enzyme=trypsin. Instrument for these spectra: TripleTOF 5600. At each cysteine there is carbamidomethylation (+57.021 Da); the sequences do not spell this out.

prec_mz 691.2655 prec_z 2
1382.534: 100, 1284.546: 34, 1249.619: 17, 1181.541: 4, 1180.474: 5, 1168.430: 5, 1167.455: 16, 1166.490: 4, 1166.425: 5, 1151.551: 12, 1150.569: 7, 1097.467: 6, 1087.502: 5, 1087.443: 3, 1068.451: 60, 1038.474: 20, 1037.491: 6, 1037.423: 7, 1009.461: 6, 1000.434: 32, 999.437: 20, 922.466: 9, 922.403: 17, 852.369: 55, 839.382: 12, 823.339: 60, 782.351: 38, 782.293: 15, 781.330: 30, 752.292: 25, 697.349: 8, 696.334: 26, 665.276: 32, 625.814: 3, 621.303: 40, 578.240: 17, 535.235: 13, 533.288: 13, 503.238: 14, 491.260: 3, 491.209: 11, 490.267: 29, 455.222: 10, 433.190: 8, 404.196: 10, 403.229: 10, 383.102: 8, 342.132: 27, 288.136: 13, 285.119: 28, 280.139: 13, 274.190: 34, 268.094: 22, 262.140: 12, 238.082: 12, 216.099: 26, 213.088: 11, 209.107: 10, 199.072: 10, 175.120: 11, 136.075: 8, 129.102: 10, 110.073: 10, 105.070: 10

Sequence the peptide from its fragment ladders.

Converting the precursor at m/z 691.2655 (2+) to neutral mass gives 1380.516 Da.

y ions, from the C-terminus, starting at water plus a proton (19.018):
y1 175.120: +156.102 = R
y2 274.190: +99.070 = V
y3 403.229: +129.039 = E
y4 490.267: +87.038 = S
y5 621.303: +131.036 = M
y6 781.330: +160.027 = C(+57.02)
y7 852.369: +71.039 = A
y8 999.437: +147.068 = F
y9 1166.425: +166.988 = S(+79.97)
Delta (MH+ - last y): 215.10 = perhaps N + T, or Q + S (order unknown)

b series, N-terminal end first, starting from the mass of a proton (1.007):
b2 216.099: +215.092 = perhaps N + T, or Q + S (order unknown)
b3 383.102: +167.003 = S(+79.97)

Reading, N- to C-terminus: [215.092 Da]S(ph)FACMSEVR (unresolved stretches are given as masses).

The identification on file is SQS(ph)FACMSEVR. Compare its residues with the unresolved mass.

The gap of 215.092 is SQ, calculated 215.091.
Calculated mass 1380.520 Da; observed 1380.516 Da.

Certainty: very strong, 99%
Peaks accounted for: y1 175.12; b2-NH3 199.07; b2 216.10; y2 274.19; b3-H3PO4 285.12; b3 383.10; y3 403.23; y4 490.27; y8-H2O²⁺ 491.21; y5 621.30; y6 781.33; y7 852.37; y8 999.44; y9-H3PO4 1068.45; y9 1166.43